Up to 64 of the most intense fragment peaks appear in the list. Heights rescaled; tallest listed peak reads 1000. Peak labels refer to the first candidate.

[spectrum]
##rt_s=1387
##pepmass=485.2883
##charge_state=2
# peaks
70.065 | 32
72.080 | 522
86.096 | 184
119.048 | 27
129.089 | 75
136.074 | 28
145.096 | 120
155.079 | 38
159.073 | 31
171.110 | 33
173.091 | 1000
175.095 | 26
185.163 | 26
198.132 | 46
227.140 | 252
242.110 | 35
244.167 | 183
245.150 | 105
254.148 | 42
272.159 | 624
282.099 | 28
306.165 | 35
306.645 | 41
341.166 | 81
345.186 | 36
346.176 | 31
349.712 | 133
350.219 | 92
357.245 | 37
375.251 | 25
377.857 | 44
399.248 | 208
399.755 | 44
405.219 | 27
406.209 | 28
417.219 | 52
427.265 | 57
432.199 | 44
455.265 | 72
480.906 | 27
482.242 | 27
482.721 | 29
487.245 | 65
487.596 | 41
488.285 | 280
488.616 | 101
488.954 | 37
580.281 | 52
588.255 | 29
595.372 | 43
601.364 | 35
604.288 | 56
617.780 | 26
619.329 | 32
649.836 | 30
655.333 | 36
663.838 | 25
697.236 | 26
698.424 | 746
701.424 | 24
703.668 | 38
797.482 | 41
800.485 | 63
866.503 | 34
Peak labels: Imm-P 70.065, Imm-V 72.080, Imm-L/I 86.096, a2 145.096, b2-18 155.079, b2 173.091, y2-17 227.140, y2 244.167, b3-18 254.148, b3 272.159, y6^2 349.712, y3 357.245, y7^2 399.248, PFPI internal 455.265, y5 601.364, y6 698.424, y7 797.482
Candidate: TAVPFPIPK (fairly high, 95%)
Modified residues: none; Formula: C48H76N10O11; Calculated mass: 968.5695 Da; Precursor error: -7.7 ppm; Share of listed intensity explained: 66%; Protein: DUF1329 domain-containing protein (PP_0766, Q88PT2); Location: 154-162

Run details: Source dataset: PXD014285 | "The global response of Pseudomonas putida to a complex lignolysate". The sample comes from Pseudomonas putida KT2440. Pseudomonas putida KT2440 was grown on a lignin-derived liquor from sorghum biomass (BCD liquor) and on a model aromatic compound to compare global protein responses. Proteomics of cell pellets was compared across culture conditions and growth times. The digestion used trypsin. Mass spectrometer: 6550 iFunnel Q-TOF LC/MS.